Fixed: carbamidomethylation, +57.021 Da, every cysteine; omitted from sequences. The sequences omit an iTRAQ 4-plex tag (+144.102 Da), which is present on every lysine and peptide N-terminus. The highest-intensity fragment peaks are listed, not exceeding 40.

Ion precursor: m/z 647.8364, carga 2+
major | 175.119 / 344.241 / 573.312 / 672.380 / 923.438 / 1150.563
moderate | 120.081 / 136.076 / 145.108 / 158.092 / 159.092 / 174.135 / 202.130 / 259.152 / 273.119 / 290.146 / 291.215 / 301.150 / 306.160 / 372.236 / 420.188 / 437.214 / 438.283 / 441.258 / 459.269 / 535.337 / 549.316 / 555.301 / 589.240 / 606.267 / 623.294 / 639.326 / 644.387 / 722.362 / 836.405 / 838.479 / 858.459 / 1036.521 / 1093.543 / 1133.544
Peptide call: GGLSNVWFDR - 0.99
PTMs: only the fixed ones; Elemental formula: C56[13C]3H87N16[15N]O16; Monoisotopic mass: 1293.6588 Da; Precursor mass error: -0.4 ppm; Bonds covered: 9 of 9; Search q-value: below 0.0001; Protein: Lysophospholipase-like protein 1 (Lyplal1, Q3UFF7); Residues: 72-81; Taxon: Mus musculus; Neutral mass: 1293.658 Da; Residues the ladder does not order: none
Fragment assignments: 175.119 = y(1); 573.312 = b(5); 672.380 = b(6); 344.241 = a(3); 923.438 = y(7); 159.092 = immonium W; 372.236 = b(3); 1093.543 = y(9); 259.152 = b(2); 623.294 = y(4); 644.387 = a(6); 120.081 = immonium F; 836.405 = y(6); 174.135 = a(1); 273.119 = y(2)-17; 145.108 = tag ion; 437.214 = y(3); 202.130 = b(1); 441.258 = b(4)-18; 459.269 = b(4); 420.188 = y(3)-17; 722.362 = y(5); 158.092 = y(1)-17; 555.301 = b(5)-18; 606.267 = y(4)-17; 639.326 = precursor-17(2+); 1036.521 = y(8); 290.146 = y(2); 301.150 = internal SNV; 858.459 = b(7)

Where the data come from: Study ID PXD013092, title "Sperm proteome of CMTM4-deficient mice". This one is from Mus musculus. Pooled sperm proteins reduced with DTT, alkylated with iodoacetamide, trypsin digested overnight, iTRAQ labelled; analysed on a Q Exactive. Conditions of this sample: material: sperm; itraq mix: Cmtm4 knockout and wild type. Digestion protease: trypsin. Spectrometer: Q Exactive.